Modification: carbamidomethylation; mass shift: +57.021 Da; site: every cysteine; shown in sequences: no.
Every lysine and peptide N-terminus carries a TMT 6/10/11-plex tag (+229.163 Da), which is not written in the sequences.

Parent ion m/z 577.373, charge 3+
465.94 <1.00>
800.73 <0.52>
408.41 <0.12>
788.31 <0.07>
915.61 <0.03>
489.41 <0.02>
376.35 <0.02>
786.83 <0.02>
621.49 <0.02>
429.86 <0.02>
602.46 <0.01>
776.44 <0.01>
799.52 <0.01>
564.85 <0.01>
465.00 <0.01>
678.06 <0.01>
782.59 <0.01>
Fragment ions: 376.35: y1 +K | 489.41: y2 +L | 602.46: y3 +L | 800.73: y5 +PT | 915.61: y6 +D | 408.41: b3²⁺ +LKD | 465.94: b4²⁺ +D
Hits:
- LKDDPTLLK: 99%
Mods: only the fixed ones
Intensity explained: 90%
Backbone bonds with an ion: 5 of 8
Protein match: Chromatin-remodeling complex ATPase chain Iswi (PAPYR_10354, A0ABQ8UDD0)
Protein positions: 260-268
Observed mass: 1729.097 Da
Stretches of unproven order: L1-D3, P5-T6

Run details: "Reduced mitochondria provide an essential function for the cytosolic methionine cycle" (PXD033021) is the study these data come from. The material is from Paratrimastix pyriformis. Experimental condition: material: cells; tmt channels: differential centrifugation subcellular fractions (LOPIT). The enzyme used for digestion was trypsin. Instrument and fragmentation method: Orbitrap Fusion, CID. Fragments were measured at unit resolution, so match them within 0.5 m/z.